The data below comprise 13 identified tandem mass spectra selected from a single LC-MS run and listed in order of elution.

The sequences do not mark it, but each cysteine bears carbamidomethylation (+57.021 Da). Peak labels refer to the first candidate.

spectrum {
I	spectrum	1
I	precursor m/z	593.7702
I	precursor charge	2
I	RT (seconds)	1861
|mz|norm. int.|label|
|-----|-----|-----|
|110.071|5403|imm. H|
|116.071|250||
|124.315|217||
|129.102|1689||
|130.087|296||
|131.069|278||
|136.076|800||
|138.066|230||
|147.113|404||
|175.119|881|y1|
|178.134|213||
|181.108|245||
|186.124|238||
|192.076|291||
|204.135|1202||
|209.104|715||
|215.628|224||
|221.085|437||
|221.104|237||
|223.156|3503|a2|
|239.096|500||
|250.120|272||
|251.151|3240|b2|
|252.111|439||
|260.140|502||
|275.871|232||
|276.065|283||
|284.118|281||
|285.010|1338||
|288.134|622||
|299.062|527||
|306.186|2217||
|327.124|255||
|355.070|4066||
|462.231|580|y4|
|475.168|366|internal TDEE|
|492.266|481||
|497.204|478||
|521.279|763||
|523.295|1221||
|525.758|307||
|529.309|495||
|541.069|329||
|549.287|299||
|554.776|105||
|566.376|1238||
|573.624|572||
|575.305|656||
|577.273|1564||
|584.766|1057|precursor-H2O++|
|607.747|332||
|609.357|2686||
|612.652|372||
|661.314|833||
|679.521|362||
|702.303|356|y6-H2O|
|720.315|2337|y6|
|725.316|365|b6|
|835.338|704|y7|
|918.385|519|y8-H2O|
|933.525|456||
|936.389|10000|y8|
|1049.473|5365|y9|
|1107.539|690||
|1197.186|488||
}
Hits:
#1 HLTDEEAESR | 99%
Molecular formula: C47H75N15O21; Precursor error: -0.3 ppm; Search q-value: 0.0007

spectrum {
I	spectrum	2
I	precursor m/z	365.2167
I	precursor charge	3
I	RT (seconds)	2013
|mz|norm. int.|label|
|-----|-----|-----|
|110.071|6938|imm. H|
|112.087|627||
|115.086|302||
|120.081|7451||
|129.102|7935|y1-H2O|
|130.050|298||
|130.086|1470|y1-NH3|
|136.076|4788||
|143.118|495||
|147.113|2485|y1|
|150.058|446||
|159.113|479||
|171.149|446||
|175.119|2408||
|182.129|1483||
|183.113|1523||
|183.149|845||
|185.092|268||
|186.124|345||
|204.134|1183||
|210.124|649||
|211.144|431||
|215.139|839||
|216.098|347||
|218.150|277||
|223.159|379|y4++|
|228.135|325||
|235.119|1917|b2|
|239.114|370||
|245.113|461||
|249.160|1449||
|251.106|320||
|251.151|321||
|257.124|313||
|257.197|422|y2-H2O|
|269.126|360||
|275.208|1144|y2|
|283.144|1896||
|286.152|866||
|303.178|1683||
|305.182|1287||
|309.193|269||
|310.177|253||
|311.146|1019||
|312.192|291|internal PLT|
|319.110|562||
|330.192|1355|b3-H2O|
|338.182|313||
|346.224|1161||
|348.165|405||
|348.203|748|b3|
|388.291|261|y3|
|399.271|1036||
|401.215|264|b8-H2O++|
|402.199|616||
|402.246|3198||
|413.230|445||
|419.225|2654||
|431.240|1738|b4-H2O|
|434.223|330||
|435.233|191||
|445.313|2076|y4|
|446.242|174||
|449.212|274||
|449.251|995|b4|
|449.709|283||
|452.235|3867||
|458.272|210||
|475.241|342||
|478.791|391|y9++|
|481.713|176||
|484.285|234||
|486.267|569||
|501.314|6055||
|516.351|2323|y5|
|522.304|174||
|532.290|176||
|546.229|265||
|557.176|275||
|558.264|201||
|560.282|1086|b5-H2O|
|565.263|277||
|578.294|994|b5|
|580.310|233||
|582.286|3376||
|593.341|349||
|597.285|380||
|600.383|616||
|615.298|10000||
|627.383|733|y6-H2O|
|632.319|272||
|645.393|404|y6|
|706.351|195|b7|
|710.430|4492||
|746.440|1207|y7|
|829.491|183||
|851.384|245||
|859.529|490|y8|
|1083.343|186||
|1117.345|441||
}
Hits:
#1 HPLTEAGIKK | 99%
Molecular formula: C49H84N14O14; Precursor error: -0.8 ppm; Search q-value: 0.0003

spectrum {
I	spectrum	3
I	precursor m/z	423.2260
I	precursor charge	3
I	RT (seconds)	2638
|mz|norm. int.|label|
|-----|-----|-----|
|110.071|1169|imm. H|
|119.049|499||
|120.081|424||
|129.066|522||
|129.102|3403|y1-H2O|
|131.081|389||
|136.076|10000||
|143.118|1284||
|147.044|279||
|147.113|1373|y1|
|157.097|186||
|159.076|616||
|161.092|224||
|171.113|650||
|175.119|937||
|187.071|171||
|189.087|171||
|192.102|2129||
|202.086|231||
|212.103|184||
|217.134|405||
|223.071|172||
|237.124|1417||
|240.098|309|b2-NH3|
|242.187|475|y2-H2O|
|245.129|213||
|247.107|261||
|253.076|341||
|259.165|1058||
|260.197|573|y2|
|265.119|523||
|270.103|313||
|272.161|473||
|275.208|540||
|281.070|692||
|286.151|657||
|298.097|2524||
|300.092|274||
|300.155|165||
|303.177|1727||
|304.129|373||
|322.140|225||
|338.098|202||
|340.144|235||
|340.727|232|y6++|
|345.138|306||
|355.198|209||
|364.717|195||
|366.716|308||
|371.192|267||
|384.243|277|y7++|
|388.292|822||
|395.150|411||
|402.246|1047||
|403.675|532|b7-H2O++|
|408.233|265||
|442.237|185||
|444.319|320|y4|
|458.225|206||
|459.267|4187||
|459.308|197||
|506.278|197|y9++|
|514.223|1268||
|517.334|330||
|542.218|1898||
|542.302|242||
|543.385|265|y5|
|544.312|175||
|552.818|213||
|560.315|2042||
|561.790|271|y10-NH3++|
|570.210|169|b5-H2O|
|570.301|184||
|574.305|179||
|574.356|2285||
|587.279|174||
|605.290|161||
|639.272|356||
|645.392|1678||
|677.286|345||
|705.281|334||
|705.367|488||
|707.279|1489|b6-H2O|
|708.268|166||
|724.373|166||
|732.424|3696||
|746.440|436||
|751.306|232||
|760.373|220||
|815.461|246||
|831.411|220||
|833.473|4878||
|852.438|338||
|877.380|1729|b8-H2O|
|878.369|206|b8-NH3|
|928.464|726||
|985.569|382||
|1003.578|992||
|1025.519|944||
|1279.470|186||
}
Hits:
#1 QQDESHVAILK | 90%
Molecular formula: C54H90N16O19; Precursor error: -0.5 ppm; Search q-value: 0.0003
Another precursor seems to contribute: YTGLTSAGELKK, charge 3, m/z 423.23; its peaks: b2 265.119, y2 275.208, b3 322.140, y3 388.292, y4 517.334, y5 574.356, y6 645.392, y7 732.424, y8 833.473, y10 1003.578

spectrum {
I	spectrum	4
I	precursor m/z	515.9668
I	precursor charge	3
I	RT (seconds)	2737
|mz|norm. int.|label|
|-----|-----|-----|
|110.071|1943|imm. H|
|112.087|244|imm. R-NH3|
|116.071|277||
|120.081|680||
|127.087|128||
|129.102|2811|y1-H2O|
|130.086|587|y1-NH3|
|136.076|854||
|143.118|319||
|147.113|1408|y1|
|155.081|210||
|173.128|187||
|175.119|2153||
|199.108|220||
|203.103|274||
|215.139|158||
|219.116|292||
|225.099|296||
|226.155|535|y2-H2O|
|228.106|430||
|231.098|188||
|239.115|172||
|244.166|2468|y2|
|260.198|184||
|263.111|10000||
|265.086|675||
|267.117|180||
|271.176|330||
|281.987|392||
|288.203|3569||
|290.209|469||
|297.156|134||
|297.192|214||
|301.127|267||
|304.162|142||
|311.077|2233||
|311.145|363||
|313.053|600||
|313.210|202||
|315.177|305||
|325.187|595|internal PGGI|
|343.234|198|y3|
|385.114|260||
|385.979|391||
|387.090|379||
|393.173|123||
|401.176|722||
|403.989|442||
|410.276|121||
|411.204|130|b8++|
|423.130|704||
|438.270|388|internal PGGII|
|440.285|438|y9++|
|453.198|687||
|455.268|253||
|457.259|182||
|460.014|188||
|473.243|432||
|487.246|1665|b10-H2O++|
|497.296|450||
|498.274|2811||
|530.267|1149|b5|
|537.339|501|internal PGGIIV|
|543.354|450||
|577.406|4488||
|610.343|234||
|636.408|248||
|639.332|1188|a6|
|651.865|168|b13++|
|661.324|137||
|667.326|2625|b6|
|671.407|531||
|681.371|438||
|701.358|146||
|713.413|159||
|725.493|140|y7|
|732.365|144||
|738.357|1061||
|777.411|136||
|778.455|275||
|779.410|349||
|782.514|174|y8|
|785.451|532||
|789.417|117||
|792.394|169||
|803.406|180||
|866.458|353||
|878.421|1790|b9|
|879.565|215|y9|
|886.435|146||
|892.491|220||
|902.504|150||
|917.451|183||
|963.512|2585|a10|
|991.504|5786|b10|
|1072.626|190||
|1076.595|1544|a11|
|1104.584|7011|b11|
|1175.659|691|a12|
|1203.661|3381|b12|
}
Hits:
#1 RTSGQHPGGIIVVPK | 98%
Molecular formula: C68H116N22O19; Precursor error: -0.1 ppm; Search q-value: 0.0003

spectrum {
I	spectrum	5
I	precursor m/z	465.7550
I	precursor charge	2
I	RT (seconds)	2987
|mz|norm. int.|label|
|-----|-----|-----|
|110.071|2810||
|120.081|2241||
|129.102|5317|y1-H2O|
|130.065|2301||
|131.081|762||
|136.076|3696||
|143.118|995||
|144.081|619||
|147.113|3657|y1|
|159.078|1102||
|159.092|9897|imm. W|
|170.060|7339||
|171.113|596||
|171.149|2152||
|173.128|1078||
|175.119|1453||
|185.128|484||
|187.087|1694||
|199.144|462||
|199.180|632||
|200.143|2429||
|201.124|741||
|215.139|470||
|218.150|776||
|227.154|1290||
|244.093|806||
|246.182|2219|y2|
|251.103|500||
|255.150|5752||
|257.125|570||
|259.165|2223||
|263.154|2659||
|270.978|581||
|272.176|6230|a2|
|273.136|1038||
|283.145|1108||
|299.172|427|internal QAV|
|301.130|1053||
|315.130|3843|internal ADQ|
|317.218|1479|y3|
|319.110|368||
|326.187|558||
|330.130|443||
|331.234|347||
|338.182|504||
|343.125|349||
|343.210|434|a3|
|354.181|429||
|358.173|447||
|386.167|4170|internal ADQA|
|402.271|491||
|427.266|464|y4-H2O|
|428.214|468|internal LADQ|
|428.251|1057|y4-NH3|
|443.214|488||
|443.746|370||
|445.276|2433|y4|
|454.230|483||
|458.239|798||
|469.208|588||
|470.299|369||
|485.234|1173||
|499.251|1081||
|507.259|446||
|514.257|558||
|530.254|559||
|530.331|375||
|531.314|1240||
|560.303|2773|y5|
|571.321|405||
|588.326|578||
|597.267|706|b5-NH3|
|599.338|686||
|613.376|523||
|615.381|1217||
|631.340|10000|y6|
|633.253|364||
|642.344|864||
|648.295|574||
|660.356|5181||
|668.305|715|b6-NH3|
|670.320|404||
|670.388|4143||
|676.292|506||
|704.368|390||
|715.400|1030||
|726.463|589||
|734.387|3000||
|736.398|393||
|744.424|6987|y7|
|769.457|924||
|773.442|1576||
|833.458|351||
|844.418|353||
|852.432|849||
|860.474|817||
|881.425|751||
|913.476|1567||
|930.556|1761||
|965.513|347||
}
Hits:
#1 WLADQAVK | 99%
Molecular formula: C43H67N11O12; Precursor error: -1.7 ppm; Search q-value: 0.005

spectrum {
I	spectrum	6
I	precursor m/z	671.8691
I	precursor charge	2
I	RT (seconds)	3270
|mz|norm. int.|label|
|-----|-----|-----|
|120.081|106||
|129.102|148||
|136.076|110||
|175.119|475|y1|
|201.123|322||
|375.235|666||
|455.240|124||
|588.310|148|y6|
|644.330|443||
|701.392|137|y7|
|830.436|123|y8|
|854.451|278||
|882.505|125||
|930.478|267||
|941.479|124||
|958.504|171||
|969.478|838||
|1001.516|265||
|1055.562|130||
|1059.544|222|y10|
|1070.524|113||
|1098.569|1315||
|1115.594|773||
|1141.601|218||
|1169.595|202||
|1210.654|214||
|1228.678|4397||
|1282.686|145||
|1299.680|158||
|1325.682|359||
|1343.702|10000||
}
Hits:
#1 LAVTQEIGVAGER | 90%
Molecular formula: C57H99N17O20; Precursor error: -1.2 ppm; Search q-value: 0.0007
Another precursor seems to contribute: DLPAFRPGDTVR, charge 2, m/z 672.36; its peaks: y3 375.235, b8 854.451, b9 969.478, b10 1070.524, y10 1115.594, b11 1169.595, y11 1228.678

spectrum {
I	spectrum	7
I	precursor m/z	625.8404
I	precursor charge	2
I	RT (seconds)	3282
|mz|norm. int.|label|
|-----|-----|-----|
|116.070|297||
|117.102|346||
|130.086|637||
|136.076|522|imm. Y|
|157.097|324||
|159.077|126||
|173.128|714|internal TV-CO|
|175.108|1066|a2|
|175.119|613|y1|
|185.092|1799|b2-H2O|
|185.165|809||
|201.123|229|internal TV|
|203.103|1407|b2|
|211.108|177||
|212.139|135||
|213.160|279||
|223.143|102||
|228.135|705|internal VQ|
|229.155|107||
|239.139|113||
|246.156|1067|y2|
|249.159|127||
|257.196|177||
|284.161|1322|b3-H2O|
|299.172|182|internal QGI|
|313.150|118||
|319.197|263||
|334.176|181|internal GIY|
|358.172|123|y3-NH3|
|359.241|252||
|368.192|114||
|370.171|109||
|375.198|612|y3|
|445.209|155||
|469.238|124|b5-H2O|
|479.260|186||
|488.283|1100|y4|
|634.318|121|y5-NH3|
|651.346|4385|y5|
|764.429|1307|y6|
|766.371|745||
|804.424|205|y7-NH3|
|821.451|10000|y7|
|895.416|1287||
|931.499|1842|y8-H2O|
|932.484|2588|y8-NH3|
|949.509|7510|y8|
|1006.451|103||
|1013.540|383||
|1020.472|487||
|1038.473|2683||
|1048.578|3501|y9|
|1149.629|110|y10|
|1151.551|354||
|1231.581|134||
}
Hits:
#1 TTVQGIYIEAR | 99%
Molecular formula: C55H91N15O18; Precursor error: -0.3 ppm; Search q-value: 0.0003

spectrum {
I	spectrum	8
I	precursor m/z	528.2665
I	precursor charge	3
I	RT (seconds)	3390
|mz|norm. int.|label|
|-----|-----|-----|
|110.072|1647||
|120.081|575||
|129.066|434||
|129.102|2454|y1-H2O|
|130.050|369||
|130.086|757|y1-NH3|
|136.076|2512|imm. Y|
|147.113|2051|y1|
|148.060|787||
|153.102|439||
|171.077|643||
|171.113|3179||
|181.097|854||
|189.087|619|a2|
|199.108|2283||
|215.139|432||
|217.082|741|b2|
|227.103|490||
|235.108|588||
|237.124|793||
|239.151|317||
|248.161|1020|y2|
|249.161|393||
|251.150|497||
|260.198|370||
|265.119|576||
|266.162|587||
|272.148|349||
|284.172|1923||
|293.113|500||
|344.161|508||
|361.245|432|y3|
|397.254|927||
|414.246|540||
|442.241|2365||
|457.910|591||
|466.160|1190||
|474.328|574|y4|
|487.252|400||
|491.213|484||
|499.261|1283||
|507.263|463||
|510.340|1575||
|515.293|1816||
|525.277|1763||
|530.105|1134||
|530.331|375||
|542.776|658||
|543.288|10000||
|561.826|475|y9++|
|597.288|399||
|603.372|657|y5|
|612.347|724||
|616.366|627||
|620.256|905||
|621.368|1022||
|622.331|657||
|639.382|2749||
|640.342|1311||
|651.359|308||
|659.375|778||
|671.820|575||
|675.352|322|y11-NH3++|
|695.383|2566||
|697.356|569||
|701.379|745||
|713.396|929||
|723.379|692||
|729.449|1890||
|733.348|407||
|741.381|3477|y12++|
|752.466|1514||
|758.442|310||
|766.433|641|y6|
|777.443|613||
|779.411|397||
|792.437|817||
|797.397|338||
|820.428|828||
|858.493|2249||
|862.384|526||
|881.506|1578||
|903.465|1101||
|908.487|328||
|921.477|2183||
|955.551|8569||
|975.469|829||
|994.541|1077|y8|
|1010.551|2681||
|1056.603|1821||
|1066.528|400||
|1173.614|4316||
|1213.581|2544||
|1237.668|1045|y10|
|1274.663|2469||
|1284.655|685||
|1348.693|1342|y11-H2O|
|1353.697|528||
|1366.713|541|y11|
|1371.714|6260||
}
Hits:
#1 TDEDKLDYELLTK | 85%
Molecular formula: C69H111N15O27; Precursor error: +0.2 ppm; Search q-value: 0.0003
Another precursor seems to contribute: VRGETPTPTYEELELLHK, charge 4, m/z 528.78; its peaks: y2 284.172, y3 397.254, b4 442.241, y4 510.340, b5 543.288, y5 639.382, b6 640.342, y6 752.466, y7 881.506, y8 1010.551, y9 1173.614, y10 1274.663, y11 1371.714

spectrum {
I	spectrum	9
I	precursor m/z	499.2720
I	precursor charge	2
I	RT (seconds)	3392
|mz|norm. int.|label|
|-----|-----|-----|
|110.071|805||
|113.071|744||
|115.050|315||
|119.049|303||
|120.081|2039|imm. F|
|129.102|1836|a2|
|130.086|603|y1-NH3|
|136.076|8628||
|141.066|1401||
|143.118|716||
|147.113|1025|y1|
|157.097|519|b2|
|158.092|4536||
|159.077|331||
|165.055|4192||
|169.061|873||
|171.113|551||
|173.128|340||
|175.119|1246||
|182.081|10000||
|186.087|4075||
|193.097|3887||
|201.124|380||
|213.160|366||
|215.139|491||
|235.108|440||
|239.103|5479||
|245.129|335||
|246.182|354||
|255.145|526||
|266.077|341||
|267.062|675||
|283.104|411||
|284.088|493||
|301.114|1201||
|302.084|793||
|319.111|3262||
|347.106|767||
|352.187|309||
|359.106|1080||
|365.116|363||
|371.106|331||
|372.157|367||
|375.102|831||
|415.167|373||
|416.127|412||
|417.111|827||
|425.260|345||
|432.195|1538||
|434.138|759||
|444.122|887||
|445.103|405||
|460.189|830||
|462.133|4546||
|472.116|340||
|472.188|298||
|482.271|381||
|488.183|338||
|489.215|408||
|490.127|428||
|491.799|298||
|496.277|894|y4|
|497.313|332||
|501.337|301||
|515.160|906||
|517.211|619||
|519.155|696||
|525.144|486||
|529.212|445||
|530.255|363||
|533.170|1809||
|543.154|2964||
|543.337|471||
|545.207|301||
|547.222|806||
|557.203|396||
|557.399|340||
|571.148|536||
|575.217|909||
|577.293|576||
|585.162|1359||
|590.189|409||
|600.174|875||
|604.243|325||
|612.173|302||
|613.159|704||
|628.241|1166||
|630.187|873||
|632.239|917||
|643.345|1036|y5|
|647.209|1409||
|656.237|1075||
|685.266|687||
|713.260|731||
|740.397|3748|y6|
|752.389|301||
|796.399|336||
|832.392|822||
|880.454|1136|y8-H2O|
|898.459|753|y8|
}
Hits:
#1 VGTPFFTTK | 90%
Molecular formula: C48H72N10O13; Precursor error: +1.4 ppm; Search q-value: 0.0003

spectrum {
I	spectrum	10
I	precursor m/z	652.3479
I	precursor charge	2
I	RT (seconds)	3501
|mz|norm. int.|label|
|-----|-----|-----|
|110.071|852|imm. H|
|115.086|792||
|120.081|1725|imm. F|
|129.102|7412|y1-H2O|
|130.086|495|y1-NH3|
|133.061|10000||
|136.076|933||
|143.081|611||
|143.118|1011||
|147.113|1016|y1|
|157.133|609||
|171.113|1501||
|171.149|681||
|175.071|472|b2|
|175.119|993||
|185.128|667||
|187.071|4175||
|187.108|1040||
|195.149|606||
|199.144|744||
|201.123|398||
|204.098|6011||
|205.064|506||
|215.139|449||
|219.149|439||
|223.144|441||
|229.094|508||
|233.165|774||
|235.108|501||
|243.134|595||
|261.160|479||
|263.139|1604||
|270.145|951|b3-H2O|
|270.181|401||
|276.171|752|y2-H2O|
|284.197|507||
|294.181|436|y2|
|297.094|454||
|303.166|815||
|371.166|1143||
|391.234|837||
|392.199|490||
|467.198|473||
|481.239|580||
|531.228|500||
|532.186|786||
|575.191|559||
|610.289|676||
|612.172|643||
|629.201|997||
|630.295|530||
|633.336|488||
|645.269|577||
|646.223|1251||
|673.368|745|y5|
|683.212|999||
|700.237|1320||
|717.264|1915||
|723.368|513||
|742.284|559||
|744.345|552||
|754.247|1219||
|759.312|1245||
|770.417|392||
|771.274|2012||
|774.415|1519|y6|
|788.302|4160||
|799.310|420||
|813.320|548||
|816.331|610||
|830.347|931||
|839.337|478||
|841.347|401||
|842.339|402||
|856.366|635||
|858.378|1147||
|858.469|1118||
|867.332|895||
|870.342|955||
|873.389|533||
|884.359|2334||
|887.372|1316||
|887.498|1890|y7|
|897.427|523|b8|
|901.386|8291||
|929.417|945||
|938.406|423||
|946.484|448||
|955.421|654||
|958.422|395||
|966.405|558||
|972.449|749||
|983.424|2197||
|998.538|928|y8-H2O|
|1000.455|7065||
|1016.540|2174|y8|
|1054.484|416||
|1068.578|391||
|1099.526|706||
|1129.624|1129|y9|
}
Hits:
#1 SSLELTHELFK | 90%
Molecular formula: C59H94N14O19; Precursor error: -0.6 ppm; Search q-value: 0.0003

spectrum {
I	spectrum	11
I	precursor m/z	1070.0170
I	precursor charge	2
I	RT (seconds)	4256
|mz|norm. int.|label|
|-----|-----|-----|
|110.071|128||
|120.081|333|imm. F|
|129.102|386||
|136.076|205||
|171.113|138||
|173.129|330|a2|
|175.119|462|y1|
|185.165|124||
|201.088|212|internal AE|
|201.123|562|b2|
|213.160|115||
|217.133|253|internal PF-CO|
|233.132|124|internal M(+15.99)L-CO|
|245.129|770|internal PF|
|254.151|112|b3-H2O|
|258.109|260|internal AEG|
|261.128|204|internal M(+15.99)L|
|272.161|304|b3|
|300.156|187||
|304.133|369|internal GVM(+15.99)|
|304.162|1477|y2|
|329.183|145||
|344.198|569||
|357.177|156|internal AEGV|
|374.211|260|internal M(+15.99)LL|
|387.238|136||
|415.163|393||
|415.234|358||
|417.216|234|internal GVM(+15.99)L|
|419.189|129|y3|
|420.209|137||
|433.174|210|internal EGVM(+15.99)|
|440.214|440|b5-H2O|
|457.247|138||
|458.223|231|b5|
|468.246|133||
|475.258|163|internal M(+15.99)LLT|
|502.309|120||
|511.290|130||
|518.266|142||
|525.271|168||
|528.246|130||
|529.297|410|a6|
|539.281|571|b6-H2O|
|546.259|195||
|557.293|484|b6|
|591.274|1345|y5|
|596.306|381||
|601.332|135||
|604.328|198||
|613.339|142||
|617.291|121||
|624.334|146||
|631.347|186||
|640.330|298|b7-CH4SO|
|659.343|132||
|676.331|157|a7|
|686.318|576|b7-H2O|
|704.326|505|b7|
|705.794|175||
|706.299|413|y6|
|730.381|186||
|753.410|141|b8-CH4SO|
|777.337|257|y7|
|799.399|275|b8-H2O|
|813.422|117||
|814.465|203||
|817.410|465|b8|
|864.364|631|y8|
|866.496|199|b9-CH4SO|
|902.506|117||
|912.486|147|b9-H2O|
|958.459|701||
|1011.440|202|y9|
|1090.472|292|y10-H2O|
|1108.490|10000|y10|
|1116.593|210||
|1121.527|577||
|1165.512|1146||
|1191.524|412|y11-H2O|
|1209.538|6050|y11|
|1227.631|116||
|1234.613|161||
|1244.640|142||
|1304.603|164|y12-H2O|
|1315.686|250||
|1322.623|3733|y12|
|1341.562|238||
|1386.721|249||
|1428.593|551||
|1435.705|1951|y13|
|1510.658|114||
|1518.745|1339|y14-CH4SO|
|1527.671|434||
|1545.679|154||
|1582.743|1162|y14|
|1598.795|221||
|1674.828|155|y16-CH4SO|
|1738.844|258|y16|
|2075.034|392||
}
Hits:
#1 SLAEGVM(+15.99)LLTPFSADATDER | 99%
Molecular formula: C91H147N23O34S; Precursor error: -0.3 ppm; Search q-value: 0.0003

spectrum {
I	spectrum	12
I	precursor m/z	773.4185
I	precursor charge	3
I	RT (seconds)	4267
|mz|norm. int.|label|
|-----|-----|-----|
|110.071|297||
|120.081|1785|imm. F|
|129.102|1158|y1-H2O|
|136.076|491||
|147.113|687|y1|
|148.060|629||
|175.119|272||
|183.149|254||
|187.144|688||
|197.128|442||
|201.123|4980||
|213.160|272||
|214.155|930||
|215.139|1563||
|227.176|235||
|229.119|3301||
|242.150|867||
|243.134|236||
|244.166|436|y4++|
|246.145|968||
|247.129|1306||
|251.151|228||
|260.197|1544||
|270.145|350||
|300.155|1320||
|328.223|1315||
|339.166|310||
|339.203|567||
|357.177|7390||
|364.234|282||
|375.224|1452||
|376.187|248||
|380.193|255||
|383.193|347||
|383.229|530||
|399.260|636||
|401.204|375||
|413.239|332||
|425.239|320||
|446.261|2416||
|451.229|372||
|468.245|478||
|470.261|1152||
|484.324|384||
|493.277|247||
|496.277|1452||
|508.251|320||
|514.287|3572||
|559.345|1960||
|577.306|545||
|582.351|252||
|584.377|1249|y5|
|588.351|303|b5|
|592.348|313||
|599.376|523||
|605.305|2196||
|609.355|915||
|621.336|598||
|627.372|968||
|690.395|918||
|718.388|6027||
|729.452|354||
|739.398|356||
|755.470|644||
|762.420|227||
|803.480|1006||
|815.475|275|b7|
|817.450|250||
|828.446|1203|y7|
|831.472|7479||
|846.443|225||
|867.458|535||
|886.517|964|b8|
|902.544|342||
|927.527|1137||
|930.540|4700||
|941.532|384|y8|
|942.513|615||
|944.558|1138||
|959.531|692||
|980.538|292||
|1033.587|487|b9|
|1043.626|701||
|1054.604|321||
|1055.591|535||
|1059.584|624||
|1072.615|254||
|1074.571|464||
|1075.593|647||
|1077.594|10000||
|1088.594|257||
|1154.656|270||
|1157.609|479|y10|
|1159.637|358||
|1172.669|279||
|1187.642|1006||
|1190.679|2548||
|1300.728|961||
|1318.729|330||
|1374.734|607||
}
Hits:
#1 KFAQILNAFQDTIEDPQIVK | 90%
Molecular formula: C106H168N26O32; Precursor error: +0.8 ppm; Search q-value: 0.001

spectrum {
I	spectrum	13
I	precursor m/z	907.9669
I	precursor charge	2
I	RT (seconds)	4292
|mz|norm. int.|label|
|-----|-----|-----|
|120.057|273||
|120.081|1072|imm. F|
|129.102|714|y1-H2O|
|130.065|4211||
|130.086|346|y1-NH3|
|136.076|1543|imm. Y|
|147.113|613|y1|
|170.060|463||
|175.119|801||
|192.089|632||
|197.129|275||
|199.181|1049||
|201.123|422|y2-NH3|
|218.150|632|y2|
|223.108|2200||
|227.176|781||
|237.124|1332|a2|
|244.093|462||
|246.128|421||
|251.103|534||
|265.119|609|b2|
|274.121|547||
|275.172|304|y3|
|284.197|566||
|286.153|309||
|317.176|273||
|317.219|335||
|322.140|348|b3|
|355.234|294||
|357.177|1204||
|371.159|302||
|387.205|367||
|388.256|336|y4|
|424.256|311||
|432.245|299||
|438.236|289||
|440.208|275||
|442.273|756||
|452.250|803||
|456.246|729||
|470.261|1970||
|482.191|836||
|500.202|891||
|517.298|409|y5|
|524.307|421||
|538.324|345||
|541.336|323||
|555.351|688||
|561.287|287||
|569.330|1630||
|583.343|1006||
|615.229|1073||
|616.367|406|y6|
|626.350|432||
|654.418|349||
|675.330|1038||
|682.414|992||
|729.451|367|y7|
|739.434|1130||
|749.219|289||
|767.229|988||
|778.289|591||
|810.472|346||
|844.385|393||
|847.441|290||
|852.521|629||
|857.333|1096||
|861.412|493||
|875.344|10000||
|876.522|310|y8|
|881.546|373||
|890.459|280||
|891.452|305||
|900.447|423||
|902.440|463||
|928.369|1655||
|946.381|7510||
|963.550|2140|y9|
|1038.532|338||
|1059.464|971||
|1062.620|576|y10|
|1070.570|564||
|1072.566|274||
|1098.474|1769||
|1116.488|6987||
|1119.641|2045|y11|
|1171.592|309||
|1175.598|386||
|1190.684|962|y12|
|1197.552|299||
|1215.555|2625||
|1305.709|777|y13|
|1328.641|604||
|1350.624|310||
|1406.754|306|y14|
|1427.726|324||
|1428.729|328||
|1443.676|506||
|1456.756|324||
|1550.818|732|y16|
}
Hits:
#1 TYGSTDAGVSFLVELGAK | 99%
Molecular formula: C81H127N19O28; Precursor error: +5.2 ppm; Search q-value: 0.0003

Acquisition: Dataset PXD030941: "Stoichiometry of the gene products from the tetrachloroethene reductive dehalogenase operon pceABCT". Cell-free extracts and soluble and membrane fractions from cultures grown on H2 with tetrachloroethene were analysed by discovery shotgun proteomics. These runs guided peptide selection for a targeted, heavy-peptide quantification. Digestion was done with trypsin. Source instrument: Orbitrap Exploris 480.